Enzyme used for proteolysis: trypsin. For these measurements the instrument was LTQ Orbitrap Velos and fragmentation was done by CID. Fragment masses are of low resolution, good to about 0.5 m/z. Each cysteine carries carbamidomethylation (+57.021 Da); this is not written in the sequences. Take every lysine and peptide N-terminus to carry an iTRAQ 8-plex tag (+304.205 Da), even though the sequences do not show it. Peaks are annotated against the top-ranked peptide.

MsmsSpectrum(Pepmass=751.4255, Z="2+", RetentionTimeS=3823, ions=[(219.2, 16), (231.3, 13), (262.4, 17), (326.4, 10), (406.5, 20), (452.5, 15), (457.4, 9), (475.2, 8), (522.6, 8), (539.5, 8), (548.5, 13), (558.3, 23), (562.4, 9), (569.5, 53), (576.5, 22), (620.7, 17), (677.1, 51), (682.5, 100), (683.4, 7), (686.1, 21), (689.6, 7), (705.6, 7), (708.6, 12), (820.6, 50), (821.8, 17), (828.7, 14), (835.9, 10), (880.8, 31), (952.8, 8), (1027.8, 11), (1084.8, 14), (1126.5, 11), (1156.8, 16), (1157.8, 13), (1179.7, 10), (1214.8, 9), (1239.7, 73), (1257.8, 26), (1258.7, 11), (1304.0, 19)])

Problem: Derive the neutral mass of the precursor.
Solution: 1500.836 Da, calculated as (m/z − 1.00728) × 2.

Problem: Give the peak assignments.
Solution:
b1 406.5
y4-18 457.4
b2 569.5
b3 682.5
b3 M+1 683.4
y6-18 705.6
y7 820.6
y7 M+1 821.8
b5 880.8
b6 1027.8
b7 1156.8
b7 M+1 1157.8
b8-18 1239.7
b8 1257.8
b8 M+1 1258.7

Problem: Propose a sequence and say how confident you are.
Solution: TYLPTFETII (secure)

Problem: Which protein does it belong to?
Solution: Ectonucleotide pyrophosphatase/phosphodiesterase family member 3 (Enpp3, P97675, Rattus norvegicus), residues 866 to 875 (not unique: other genes encoding it, 1).

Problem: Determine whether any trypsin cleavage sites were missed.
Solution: None present.

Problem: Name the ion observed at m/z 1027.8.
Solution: The peak at m/z 1027.8 is assigned to b6, which represents the first 6 residues (TYLPTF), charge 1+.